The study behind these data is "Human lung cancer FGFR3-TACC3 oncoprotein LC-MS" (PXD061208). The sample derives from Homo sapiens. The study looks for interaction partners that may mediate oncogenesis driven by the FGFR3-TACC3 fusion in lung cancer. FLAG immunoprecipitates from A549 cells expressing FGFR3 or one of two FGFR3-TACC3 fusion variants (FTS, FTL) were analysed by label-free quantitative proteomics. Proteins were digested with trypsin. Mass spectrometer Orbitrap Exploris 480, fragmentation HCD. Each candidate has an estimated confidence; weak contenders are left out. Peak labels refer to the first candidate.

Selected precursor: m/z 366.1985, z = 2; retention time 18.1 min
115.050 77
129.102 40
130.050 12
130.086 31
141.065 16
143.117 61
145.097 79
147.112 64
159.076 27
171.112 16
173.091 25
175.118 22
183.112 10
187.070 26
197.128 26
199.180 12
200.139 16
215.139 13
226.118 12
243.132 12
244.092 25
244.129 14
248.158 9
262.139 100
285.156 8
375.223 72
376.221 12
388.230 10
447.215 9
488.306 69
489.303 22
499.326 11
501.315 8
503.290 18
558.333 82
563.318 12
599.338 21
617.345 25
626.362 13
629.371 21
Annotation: {"y1 +K": 147.112, "y2 +D": 262.139, "y3 +L": 375.223, "y4 +L": 488.306, "y5 +E": 617.345, "b2 +GG": 115.050, "b3 +E": 244.092, "y1-18": 129.102, "y1-17": 130.086, "y2-18": 244.129, "y5-18": 599.338, "int GE-28": 159.076, "int GE": 187.070, "int EL-28": 215.139, "int EL": 243.132}
Possible peptides:
* GGELLDK - 0.98
Modifications: none; Chemical formula: C31H54N8O12; Calculated mass: 730.3861 Da; Error: -5.0 ppm; Matched intensity: 53%; Backbone bonds with an ion: 5 of 6; Residues whose order the peaks leave open: none
Further peaks fit a co-eluting peptide: TAGINVR (2+), giving b2 173.091, y1 175.118, y3 388.230, y4 501.315, y5 558.333, y6 629.371